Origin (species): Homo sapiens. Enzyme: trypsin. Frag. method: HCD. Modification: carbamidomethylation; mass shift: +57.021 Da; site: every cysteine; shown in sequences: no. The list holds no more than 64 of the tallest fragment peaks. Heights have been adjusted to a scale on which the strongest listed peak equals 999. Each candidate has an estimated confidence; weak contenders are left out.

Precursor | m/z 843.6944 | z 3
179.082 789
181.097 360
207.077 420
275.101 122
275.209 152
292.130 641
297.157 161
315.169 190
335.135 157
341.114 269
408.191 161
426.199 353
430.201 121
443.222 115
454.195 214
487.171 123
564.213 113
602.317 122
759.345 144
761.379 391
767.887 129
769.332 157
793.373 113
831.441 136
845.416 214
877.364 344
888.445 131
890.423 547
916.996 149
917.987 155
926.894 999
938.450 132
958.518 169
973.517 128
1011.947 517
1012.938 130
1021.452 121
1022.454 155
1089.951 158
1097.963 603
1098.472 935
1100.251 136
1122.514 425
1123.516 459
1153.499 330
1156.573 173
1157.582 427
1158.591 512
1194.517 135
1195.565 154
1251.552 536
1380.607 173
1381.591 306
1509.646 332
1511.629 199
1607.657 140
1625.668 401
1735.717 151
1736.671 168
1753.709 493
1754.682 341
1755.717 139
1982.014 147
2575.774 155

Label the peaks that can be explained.
| m/z | ion |
|---|---|
| 275.209 | y2 |
| 761.379 | y6 |
| 890.423 | y7 |
| 1021.452 | y8 |
| 1122.514 | y9 |
| 1251.552 | y10 |
| 1380.607 | y11 |
| 1509.646 | y12 |
| 1753.709 | y14 |
| 877.364 | y14(2+) |
| 926.894 | y15(2+) |
| 1011.947 | y17(2+) |
| 1097.963 | y19(2+) |
| 207.077 | b1 |
| 335.135 | b2 |
| 564.213 | b5 |
| 315.169 | y5-18(2+) |
| 1607.657 | y13-17 |
| 1735.717 | y14-18 |
| 1736.671 | y14-17 |
| 1153.499 | y20-17(2+) |
| 179.082 | a1 |
| 1098.472 | y19(2+) isotope |
| 1123.516 | y9 isotope |

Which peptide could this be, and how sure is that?
(+43.01)-YQGDGIVEDEEETMENNEEKK
Probability correct: 0.99

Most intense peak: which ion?
The peak at m/z 926.894 comes from y15(2+), that is, the last 15 residues (VEDEEETMENNEEKK), charge 2+.

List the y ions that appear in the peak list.
y2, y6, y7, y8, y9, y10, y11, y12, y14, y15, y17 and y19.

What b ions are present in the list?
b1, b2 and b5.